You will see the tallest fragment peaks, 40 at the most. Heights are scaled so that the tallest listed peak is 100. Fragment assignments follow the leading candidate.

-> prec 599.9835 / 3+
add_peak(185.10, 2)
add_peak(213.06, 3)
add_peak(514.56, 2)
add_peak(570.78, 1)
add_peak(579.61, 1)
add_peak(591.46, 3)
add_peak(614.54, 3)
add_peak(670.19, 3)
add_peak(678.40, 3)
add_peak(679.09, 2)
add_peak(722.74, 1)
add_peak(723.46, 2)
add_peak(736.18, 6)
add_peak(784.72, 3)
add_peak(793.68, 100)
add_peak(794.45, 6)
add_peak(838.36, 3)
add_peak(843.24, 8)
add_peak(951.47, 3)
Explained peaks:
670.19,y5
614.54,y10++
678.40,y11++ +Q
736.18,y12++ +D
793.68,y13++ +D
843.24,y14++ +V
213.06,b2 +IV
Possible sequences:
#1 IVDDQSILEDEPRLR	99%
Formula: C76H128N22O28 | Calculated mass: 1796.9268 Da | Precursor error: +1.0 ppm | Intensity explained: 82% | Bond coverage: 6 of 14 | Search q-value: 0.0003 | Source protein: fructokinase (KIW84_057973, A0A9D4X4P7) | Position in protein: 280-294 | Measured neutral mass: 1796.929 Da | Stretches of unproven order: S6-D10, E11-R15

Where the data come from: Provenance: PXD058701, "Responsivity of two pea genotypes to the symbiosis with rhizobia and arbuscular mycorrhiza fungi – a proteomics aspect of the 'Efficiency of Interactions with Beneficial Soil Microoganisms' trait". The sample was taken from Lathyrus oleraceus. Sample conditions: strain: k-3358 (low responsive); material: root; treatment: non-inoculated control; time: 4 weeks growth; medium: non-sterile soil. Cleavage enzyme: trypsin. Acquisition: CID on LTQ Orbitrap. Fragments were measured at unit resolution, so match them within 0.5 m/z.